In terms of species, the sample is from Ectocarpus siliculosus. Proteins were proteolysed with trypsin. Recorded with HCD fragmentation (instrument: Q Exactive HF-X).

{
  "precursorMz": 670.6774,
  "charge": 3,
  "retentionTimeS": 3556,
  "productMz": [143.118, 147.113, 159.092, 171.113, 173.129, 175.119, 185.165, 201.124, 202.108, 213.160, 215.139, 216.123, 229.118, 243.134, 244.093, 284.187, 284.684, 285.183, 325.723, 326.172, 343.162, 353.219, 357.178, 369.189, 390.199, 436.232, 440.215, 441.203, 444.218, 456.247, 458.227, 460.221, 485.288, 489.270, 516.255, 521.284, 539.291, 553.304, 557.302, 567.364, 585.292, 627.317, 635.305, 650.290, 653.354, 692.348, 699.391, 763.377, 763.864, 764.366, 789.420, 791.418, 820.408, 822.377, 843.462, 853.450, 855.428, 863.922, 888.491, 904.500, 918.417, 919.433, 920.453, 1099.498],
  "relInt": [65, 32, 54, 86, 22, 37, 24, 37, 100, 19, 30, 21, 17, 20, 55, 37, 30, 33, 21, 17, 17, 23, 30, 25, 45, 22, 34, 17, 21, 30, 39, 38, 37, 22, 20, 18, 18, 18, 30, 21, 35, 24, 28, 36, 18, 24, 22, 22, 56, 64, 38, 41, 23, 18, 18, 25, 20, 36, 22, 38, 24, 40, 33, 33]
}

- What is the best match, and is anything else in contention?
  VALSLWAC(+57.02)QQHNLVNEK
Estimated probability: 0.99
Lower-ranked matches: none found

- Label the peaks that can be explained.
  171.113  b2
143.118  a2
764.366  y12++ M+1
763.864  y12++
159.092  W immonium
390.199  y3
863.922  y14++
147.113  y1
456.247  int LVNE
635.305  y10++
853.450  y7
820.408  y13++
353.219  b4-H2O
489.270  y4
343.162  int VNE

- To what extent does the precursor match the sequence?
  The error is -2.4 ppm relative to the theoretical m/z of 670.6790.

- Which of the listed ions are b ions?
  b2.